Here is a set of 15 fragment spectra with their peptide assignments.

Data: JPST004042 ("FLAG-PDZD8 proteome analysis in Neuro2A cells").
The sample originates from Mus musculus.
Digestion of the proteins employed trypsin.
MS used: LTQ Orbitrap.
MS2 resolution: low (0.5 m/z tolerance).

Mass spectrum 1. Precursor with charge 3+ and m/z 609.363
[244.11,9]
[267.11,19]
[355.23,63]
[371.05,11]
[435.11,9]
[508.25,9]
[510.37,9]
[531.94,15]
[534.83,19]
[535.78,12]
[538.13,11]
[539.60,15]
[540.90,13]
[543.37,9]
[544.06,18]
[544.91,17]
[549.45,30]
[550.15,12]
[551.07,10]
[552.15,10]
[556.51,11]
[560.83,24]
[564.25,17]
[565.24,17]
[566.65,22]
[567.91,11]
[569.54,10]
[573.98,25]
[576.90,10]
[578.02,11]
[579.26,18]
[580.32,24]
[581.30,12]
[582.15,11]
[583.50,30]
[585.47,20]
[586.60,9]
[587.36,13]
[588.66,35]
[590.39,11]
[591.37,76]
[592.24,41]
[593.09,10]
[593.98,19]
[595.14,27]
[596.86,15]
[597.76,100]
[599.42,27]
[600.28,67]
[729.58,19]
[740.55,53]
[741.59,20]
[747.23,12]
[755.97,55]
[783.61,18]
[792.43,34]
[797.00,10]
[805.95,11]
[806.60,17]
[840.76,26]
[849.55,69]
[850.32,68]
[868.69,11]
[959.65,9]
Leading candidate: KSTPLSDTKKPSALKPK (0.99)
Share of listed intensity explained: 23% | Protein: Microtubule-associated protein 1B (Map1b, P14873) | Measured neutral mass: 1825.067 Da | Order not fixed by the main ion series: T3-D7, T8-K9, P11-S12, A13-K15, P16-K17
Identified fragments: 244.11 [y2], 435.11 [y8^2], 544.06 [b10^2], 549.45 [y10^2], 556.51 [y5], 583.50 [b11-H2O^2], 740.55 [y7], 741.59 [y7 isotope], 792.43 [b15^2], 805.95 [y15^2], 840.76 [b16^2 or y16-H2O^2], 849.55 [y16^2], 868.69 [y8]

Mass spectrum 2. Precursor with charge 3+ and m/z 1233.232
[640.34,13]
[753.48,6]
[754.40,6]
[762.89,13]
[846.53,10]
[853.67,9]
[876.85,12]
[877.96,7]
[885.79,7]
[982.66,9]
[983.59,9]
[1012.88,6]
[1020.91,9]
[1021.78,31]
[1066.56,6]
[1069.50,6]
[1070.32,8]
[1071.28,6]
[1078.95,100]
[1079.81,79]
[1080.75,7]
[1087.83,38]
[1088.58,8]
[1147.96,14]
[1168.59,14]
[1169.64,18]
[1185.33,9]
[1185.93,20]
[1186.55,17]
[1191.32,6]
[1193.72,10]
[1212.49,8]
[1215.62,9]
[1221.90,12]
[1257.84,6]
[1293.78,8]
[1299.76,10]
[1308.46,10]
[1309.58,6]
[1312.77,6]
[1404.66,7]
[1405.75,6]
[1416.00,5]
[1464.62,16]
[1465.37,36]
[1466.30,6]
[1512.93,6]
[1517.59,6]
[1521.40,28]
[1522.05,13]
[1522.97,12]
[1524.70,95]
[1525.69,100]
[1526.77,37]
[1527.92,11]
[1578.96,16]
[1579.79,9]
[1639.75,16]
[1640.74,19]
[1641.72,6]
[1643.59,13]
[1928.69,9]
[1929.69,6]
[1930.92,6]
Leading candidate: QEGVKDLPSESSAPTKDSSDDPQMWESSEVLYR (0.99)
Share of listed intensity explained: 57% | Protein: PDZ domain-containing protein 8 (Pdzd8, B9EJ80) | Measured neutral mass: 3696.674 Da | Order not fixed by the main ion series: Q1-E2, G3-K5, S9-E10, P14-D17, S18-D20, P22-Q23, S27-R33
Identified fragments: 640.34 [b6-NH3], 753.48 [b7-NH3], 762.89 [y12^2], 853.67 [y7], 876.85 [b17-H2O^2 or b17-NH3^2], 885.79 [b17^2], 982.66 [y8], 1020.91 [b20-H2O^2], 1066.56 [b10-NH3], 1078.95 [b21-H2O^2 or b21-NH3^2], 1087.83 [b21^2], 1147.96 [y31^3], 1168.59 [y9], 1185.93 [y20^2], 1257.84 [b12], 1299.76 [y10], 1308.46 [y23^2], 1416.00 [y25^2], 1464.62 [y26^2], 1521.40 [y27^2], 1524.70 [y12], 1525.69 [y12 isotope], 1578.96 [y28^2], 1639.75 [y13], 1640.74 [y13 isotope], 1928.69 [y16], 1929.69 [y16 isotope]

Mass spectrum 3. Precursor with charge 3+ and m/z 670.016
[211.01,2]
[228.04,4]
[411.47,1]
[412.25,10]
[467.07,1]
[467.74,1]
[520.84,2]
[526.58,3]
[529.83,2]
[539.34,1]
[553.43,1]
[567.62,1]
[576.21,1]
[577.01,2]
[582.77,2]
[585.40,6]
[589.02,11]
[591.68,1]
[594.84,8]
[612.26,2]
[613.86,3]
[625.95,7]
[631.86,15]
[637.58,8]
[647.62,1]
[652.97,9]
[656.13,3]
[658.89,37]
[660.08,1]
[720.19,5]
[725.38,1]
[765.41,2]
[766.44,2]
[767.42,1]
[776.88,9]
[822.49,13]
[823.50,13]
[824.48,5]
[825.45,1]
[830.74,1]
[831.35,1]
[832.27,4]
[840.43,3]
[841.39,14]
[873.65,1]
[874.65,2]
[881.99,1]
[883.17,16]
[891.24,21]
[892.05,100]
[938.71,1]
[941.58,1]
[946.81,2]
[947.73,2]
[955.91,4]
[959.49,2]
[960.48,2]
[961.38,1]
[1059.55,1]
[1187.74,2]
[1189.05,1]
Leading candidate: INDNLSTVSMFLNTLTPK (0.90)
Share of listed intensity explained: 22% | Protein: Suppressor of tumorigenicity 7 protein (St7, Q99M96) | Measured neutral mass: 2007.026 Da | Order not fixed by the main ion series: I1-N2, D3-N4, S6-T7, V8-L15, P17-K18
Identified fragments: 228.04 [b2], 625.95 [y11^2], 720.19 [y13^2], 776.88 [y14^2], 823.50 [b15-H2O^2], 832.27 [b15^2], 840.43 [b8-NH3], 883.17 [b16^2], 891.24 [y16^2]

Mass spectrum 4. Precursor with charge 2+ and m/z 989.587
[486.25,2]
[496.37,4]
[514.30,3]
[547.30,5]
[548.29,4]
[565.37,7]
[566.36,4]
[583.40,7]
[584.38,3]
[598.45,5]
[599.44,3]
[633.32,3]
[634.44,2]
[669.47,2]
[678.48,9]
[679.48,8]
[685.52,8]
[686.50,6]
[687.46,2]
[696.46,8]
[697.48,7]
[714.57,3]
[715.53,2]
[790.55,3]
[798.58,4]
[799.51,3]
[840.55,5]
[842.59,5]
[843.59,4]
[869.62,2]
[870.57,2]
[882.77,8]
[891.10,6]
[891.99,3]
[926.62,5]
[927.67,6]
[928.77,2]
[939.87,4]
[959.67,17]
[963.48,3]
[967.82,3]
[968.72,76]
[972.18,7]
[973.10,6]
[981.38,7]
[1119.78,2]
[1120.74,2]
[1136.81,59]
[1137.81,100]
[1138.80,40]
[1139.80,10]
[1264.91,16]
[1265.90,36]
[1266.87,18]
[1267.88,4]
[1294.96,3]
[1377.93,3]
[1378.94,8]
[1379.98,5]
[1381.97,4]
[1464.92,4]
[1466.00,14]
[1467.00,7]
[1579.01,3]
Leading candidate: TPTTLSIKPLGAISPVLNR (0.99)
Share of listed intensity explained: 29% | Protein: PDZ domain-containing protein 8 (Pdzd8, B9EJ80) | Measured neutral mass: 1977.159 Da | Order not fixed by the main ion series: T1-L5, P9-L10, P15-R19
Identified fragments: 486.25 [a5], 496.37 [b5-H2O], 514.30 [b5], 583.40 [b6-H2O], 584.38 [b6-H2O isotope], 598.45 [y5], 685.52 [y6], 696.46 [b7-H2O], 714.57 [b7], 798.58 [y7], 842.59 [b8], 869.62 [y8], 926.62 [y9], 1119.78 [y11-NH3], 1136.81 [y11], 1264.91 [y12], 1265.90 [a13], 1377.93 [y13], 1464.92 [y14]

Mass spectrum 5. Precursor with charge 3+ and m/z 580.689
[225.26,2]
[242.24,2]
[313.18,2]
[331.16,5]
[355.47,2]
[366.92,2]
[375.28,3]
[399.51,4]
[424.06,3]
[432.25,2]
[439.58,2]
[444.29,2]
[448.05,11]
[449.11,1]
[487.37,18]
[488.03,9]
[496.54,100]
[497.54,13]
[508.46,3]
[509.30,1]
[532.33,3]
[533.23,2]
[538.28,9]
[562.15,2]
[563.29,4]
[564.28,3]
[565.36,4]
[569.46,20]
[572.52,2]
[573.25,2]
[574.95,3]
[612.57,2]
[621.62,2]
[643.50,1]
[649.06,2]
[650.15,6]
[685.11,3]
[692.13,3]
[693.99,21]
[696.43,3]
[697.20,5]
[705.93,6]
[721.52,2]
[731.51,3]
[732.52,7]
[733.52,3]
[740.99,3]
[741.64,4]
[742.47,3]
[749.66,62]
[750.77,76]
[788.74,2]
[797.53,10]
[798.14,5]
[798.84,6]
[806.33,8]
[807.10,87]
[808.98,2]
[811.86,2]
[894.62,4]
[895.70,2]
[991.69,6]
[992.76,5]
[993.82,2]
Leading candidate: KLISGIHPPPQKLPSK (0.99)
Share of listed intensity explained: 43% | Protein: PDZ domain-containing protein 8 (Pdzd8, B9EJ80) | Measured neutral mass: 1739.045 Da | Order not fixed by the main ion series: L2-S4, I6-H7, P10-K16
Identified fragments: 375.28 [b7^2], 424.06 [b8^2], 448.05 [y8^2], 487.37 [y9-H2O^2], 496.54 [y9^2], 538.28 [y15^3], 621.62 [y11^2], 650.15 [y12^2], 721.52 [a7], 731.51 [b7-H2O], 732.52 [b7-NH3], 733.52 [b7-NH3 isotope], 749.66 [b7 or y14^2], 797.53 [y7], 894.62 [y8], 895.70 [y8 isotope], 991.69 [y9], 992.76 [y9 isotope]

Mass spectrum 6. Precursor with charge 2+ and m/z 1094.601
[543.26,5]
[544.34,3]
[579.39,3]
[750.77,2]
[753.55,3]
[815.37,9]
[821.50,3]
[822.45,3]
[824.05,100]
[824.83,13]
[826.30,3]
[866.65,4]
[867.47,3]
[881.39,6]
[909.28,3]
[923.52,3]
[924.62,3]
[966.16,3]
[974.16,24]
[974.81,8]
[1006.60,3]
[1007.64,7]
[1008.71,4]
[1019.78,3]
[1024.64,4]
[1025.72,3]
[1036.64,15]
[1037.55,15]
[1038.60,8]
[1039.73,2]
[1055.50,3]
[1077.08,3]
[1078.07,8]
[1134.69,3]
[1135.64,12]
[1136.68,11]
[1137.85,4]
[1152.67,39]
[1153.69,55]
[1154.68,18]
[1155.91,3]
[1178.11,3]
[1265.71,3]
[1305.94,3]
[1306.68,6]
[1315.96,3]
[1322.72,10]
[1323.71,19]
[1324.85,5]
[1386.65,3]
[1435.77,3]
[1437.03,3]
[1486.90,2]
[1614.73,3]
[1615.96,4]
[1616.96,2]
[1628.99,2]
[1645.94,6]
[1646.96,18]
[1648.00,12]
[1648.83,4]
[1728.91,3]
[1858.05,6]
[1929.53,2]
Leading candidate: LEGQDPLLGLPPRVEIEANK (0.90)
Share of listed intensity explained: 24% | Protein: PDZ domain-containing protein 8 (Pdzd8, B9EJ80) | Measured neutral mass: 2187.187 Da | Order not fixed by the main ion series: L1-D5, P6-L7, P12-R13, V14-K20
Identified fragments: 543.26 [b5], 923.52 [b9], 1036.64 [b10], 1037.55 [y9-H2O], 1055.50 [y9], 1134.69 [y10-H2O], 1135.64 [y10-NH3], 1136.68 [y10-NH3 isotope], 1152.67 [y10], 1265.71 [y11], 1322.72 [y12], 1386.65 [b13], 1435.77 [y13], 1628.99 [y15-NH3], 1645.94 [y15]

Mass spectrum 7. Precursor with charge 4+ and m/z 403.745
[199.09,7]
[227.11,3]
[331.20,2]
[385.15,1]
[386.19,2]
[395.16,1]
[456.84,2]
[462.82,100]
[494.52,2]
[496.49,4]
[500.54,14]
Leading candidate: LISGIHPPPQKLPSK (0.90)
Share of listed intensity explained: 92% | Protein: PDZ domain-containing protein 8 (Pdzd8, B9EJ80) | Measured neutral mass: 1610.951 Da | Order not fixed by the main ion series: S3-H6, P7-K15
Identified fragments: 199.09 [a2], 227.11 [b2], 462.82 [y13^3], 496.49 [y9^2], 500.54 [y14^3]

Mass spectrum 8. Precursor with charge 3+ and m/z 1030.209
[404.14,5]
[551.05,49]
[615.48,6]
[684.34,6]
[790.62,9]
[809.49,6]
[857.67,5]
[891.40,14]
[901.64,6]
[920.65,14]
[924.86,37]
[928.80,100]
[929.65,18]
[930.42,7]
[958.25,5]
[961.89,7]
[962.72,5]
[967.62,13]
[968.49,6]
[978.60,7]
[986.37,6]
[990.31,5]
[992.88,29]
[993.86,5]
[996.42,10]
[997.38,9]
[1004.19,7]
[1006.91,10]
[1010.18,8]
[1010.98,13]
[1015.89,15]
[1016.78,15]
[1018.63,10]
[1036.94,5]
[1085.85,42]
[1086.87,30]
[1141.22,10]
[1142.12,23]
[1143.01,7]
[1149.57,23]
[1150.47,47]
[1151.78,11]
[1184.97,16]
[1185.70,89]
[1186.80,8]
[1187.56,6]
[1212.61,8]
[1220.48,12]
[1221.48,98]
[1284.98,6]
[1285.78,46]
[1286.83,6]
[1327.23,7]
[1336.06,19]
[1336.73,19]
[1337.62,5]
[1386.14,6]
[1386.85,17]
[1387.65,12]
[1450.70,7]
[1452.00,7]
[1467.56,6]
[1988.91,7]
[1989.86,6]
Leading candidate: TSETTEAAQVSKPQGPTFKPPVPPRPQGR (0.99)
Share of listed intensity explained: 38% | Protein: PDZ domain-containing protein 8 (Pdzd8, B9EJ80) | Measured neutral mass: 3087.605 Da | Order not fixed by the main ion series: T1-S2, T5-E6, P13-T17, F18-K19, P20-V22, P23-R29
Identified fragments: 404.14 [y7^2], 551.05 [y10^2], 790.62 [y22^3 or y7-NH3], 857.67 [b17^2], 891.40 [a9], 924.86 [y26^3], 928.80 [y17^2], 967.62 [y27^3], 992.88 [y18^2], 1018.63 [b10], 1085.85 [y20^2], 1149.57 [y21^2], 1184.97 [y22^2], 1220.48 [y23^2], 1336.06 [y25^2], 1386.14 [y26^2], 1450.70 [y27^2], 1988.91 [b19], 1989.86 [b19 isotope]

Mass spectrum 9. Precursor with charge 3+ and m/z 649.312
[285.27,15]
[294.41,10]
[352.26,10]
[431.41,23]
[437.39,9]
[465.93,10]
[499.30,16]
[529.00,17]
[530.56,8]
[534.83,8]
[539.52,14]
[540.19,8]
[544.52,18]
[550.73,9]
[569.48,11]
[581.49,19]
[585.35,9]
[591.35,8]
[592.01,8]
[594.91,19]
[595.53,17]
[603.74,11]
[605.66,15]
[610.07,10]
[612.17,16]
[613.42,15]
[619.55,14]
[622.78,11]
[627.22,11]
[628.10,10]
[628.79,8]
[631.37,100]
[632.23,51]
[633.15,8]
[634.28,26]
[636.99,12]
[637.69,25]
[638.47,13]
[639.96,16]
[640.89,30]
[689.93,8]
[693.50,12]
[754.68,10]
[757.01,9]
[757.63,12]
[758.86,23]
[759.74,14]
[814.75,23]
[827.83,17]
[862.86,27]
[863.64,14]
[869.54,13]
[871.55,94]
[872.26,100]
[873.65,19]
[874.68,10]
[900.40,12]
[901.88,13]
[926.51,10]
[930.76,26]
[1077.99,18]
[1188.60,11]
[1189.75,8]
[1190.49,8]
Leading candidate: GFNDKFC[Carbamidomethyl]FGDITIHFK (0.99)
Share of listed intensity explained: 28% | Protein: PDZ domain-containing protein 8 (Pdzd8, B9EJ80) | Measured neutral mass: 1944.914 Da | Order not fixed by the main ion series: G1-F2, K5-F6, I11-T12, F15-K16
Identified fragments: 294.41 [y2], 431.41 [y3], 437.39 [y7^2], 465.93 [y8^2], 539.52 [y9^2], 544.52 [y4], 594.91 [b10^2], 619.55 [y10^2], 757.01 [y12^2], 814.75 [y13^2], 869.54 [b7], 871.55 [y14^2], 873.65 [y7], 874.68 [y7 isotope], 930.76 [y8], 1188.60 [b10], 1189.75 [b10 isotope]

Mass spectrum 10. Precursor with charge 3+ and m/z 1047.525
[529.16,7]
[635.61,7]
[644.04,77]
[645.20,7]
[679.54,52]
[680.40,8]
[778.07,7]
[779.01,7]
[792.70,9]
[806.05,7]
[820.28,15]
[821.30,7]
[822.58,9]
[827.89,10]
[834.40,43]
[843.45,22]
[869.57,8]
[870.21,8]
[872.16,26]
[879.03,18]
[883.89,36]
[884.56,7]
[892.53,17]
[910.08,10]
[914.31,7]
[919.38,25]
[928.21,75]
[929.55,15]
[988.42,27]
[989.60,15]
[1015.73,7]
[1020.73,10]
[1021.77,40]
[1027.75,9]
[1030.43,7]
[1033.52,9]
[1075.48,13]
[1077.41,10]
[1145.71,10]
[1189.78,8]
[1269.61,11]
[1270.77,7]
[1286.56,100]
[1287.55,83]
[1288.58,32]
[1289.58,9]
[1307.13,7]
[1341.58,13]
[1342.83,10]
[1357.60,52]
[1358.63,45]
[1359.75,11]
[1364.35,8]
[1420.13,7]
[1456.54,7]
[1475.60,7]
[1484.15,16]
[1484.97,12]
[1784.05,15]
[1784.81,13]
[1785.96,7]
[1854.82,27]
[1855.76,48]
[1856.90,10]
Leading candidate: LVQSTDGYAGHVIIETVAPNSPAAM[Oxidation]ADLQR (0.90)
Share of listed intensity explained: 63% | Protein: PDZ domain-containing protein 8 (Pdzd8, B9EJ80) | Measured neutral mass: 3139.553 Da | Order not fixed by the main ion series: L1-T5, D6-I13, I14-E15, P19-N20, P22-A23, A24-L28
Identified fragments: 529.16 [b5], 644.04 [y12^2], 679.54 [y13^2], 792.70 [b15^2], 820.28 [y7], 821.30 [y7 isotope], 834.40 [b16-H2O^2 or b16-NH3^2], 883.89 [b17-H2O^2 or b17-NH3^2], 892.53 [b17^2], 919.38 [b18-NH3^2 or b18-H2O^2], 928.21 [b18^2], 988.42 [y9], 989.60 [y9 isotope], 1033.52 [b20^2], 1075.48 [y10], 1077.41 [b21^2], 1286.56 [y12], 1287.55 [y12 isotope], 1307.13 [y25^2], 1341.58 [b13], 1357.60 [y13], 1358.63 [y13 isotope], 1420.13 [b28^2], 1456.54 [y14], 1484.15 [b29^2], 1854.82 [b18]

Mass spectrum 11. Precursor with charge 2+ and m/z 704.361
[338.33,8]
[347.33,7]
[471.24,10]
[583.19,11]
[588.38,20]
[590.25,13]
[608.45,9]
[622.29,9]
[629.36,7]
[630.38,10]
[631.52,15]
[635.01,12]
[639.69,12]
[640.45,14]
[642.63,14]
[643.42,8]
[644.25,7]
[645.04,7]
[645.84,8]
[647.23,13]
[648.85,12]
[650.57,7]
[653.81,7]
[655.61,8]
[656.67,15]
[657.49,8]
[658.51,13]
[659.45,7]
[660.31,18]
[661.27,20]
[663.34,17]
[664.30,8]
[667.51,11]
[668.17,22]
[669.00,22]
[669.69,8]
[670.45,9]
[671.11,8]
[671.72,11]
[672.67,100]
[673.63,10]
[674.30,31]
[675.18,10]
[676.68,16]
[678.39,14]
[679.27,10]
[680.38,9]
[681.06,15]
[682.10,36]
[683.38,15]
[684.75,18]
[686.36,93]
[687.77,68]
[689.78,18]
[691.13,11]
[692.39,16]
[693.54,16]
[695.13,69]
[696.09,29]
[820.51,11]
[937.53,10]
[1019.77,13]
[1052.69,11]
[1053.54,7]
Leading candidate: GGKLDM[Oxidation]SDLKAEK (0.99)
Share of listed intensity explained: 22% | Measured neutral mass: 1406.707 Da | Order not fixed by the main ion series: G1-L4, M6-D8, L9-K10, A11-K13
Identified fragments: 338.33 [b4-H2O], 347.33 [y3], 471.24 [b5], 588.38 [y5], 686.36 [y6-NH3], 695.13 [p-H2O^2], 820.51 [b8], 937.53 [y8], 1052.69 [y9], 1053.54 [y9 isotope]

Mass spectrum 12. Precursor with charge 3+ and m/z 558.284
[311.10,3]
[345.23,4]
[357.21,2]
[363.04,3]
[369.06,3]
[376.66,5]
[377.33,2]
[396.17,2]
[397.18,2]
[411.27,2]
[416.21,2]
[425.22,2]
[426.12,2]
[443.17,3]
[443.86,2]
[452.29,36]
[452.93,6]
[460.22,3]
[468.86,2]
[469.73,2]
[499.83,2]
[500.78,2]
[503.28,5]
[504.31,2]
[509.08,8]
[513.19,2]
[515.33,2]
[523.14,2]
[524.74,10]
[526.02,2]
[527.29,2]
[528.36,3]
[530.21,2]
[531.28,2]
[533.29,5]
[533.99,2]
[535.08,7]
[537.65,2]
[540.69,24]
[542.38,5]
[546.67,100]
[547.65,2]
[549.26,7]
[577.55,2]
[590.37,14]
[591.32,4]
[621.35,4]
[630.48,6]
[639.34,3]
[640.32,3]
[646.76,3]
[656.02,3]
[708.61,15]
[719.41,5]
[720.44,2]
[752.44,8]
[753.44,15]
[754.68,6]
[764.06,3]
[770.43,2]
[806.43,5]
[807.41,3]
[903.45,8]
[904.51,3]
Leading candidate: QEGVKDLPSESSAPTK (0.99)
Share of listed intensity explained: 38% | Protein: PDZ domain-containing protein 8 (Pdzd8, B9EJ80) | Measured neutral mass: 1671.830 Da | Order not fixed by the main ion series: Q1-E2, G3-V4, K5-D6, P14-K16
Identified fragments: 345.23 [y3], 397.18 [b4-NH3], 416.21 [y4], 452.29 [y9^2], 503.28 [y5], 509.08 [y10^2], 590.37 [y6], 591.32 [y6 isotope], 630.48 [y12^2], 639.34 [b6-H2O], 640.32 [b6-NH3], 708.61 [y14^2], 719.41 [y7], 720.44 [y7 isotope], 752.44 [b7-H2O], 753.44 [b7-NH3], 770.43 [b7], 806.43 [y8], 807.41 [y8 isotope], 903.45 [y9], 904.51 [y9 isotope]

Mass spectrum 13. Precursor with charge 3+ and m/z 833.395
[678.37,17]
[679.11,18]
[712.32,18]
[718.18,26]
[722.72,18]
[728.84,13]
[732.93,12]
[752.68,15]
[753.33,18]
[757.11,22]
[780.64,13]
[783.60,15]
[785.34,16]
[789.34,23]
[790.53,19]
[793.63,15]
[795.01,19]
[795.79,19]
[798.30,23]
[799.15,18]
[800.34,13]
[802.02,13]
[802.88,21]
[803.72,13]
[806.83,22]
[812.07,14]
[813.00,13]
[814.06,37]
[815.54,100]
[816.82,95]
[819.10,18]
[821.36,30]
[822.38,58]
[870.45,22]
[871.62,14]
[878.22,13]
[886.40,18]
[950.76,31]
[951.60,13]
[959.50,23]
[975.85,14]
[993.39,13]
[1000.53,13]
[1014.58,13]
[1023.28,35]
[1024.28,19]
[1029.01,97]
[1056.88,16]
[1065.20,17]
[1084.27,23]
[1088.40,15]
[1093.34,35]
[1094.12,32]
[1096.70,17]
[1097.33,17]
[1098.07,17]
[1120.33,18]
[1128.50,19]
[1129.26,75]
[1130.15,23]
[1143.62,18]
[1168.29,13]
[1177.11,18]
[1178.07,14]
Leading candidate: NKAEGVKEHAGPHSSVSAEEFC[Carbamidomethyl]K (0.99)
Share of listed intensity explained: 18% | Protein: Probable helicase senataxin (Setx, A2AKX3) | Measured neutral mass: 2497.163 Da | Order not fixed by the main ion series: N1-K2, E4-V6, E8-H9, A10-H13, S14-V16, S17-A18, C22-K23
Identified fragments: 678.37 [b13^2], 712.32 [y5], 753.33 [y14^2], 870.45 [y7], 871.62 [y7 isotope], 886.40 [y16^2], 950.76 [y17^2], 993.39 [b9], 1023.28 [b20^2], 1093.34 [y20^2], 1096.70 [b21^2], 1128.50 [y21^2], 1143.62 [y10]

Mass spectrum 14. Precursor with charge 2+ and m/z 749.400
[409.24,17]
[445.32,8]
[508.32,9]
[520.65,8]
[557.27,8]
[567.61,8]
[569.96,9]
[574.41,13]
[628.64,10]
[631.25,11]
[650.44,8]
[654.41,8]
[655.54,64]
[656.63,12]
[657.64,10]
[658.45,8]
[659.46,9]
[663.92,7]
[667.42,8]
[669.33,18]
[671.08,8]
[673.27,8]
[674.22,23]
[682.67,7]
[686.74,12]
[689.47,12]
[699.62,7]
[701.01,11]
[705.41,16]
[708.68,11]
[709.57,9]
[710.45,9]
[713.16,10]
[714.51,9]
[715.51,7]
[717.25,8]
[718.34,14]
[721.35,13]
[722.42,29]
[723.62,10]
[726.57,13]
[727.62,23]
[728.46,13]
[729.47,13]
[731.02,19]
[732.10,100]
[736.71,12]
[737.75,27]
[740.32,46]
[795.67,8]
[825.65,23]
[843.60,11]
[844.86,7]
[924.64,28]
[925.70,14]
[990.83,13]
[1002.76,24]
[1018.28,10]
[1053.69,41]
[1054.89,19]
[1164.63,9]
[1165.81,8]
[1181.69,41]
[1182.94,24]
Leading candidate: STKQEVAVFVFDK (0.99)
Share of listed intensity explained: 38% | Protein: SCY1-like protein 2 (Scyl2, Q8CFE4) | Measured neutral mass: 1496.785 Da | Order not fixed by the main ion series: S1-K3, A7-V8, F11-K13
Identified fragments: 409.24 [y3], 445.32 [b4], 508.32 [y4], 557.27 [b5-NH3], 574.41 [b5], 655.54 [y5], 656.63 [y5 isotope], 673.27 [b6], 726.57 [b7-H2O], 740.32 [p-H2O^2], 825.65 [y7 or b8-H2O], 843.60 [b8], 924.64 [y8], 925.70 [y8 isotope], 990.83 [b9], 1053.69 [y9], 1054.89 [y9 isotope], 1181.69 [y10]

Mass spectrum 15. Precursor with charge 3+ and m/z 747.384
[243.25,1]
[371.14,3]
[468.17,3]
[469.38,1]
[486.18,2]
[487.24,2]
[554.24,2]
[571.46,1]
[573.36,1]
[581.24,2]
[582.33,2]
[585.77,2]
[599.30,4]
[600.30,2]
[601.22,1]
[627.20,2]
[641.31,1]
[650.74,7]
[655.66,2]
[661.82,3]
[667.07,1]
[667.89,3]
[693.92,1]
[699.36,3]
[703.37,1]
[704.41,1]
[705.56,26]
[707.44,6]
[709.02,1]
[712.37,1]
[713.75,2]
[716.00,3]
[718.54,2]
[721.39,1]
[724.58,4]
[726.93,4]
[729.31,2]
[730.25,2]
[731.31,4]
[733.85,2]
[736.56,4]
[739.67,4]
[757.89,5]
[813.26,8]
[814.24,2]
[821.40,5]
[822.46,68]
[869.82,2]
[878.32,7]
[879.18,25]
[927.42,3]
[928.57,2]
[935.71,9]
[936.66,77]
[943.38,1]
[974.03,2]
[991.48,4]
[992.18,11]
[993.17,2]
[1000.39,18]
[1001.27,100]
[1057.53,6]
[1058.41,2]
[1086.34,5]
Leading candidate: AGIEDIETLENLSLDQHSKK (0.90)
Share of listed intensity explained: 8% | Protein: PDZ domain-containing protein 8 (Pdzd8, B9EJ80) | Measured neutral mass: 2239.130 Da | Order not fixed by the main ion series: A1-I3, D5-I6, E7-K20
Identified fragments: 371.14 [b4], 468.17 [b5-H2O], 599.30 [b6], 821.40 [y14^2], 935.71 [y16^2], 1000.39 [y17^2]